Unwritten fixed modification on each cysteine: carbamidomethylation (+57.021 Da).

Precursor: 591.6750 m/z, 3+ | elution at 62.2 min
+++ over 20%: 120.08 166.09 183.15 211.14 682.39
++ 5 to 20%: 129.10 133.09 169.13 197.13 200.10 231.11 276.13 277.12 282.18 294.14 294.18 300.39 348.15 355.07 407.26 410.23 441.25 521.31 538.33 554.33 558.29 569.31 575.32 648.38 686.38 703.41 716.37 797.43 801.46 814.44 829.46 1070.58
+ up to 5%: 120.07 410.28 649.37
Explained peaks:
| m/z | ion |
|---|---|
| 166.09 | y1+ +F |
| 294.14 | y2+ +Q |
| 575.32 | y5+ +PLA |
| 703.41 | y6+ +K |
| 211.14 | b2+ +LP |
| 407.26 | b4+ +PV |
| 554.33 | b5+ +F |
| 682.39 | b6+ +Q |
| 829.46 | b7+ +F |
| 648.38 | b11++ |
| 276.13 | y2-H2O+ |
| 277.12 | y2-NH3+ |
| 348.15 | y3-NH3+ |
| 558.29 | y5-NH3+ |
| 686.38 | y6-NH3+ |
| 814.44 | y7-NH3+ |
| 183.15 | a2+ |
| 801.46 | a7+ |
| 169.13 | int. PV-CO |
| 197.13 | int. PV |
| 200.10 | int. AQ |
| 282.18 | int. PLA |
| 294.18 | int. PPV |
| 441.25 | int. PPVF |
| 569.31 | int. PPVFQ |
| 120.08 | Imm-F |
Shortlist:
* LPPVFQFLQKPLAQF [near certain]
Mods: none
Chemical formula: C89H133N19O19
Calculated monoisotopic mass: 1772.0025 Da
Intensity explained: 79%
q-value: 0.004
Precursor neutral mass: 1772.003 Da
Termini: one end was not made by the enzyme

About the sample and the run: Sample species: Arabidopsis thaliana. The sample: strain: Col-0; genotype: wild type; material: thylakoid stroma lamellae fraction. Cleaved with trypsin. Acquisition details: instrument Q Exactive, fragmentation HCD.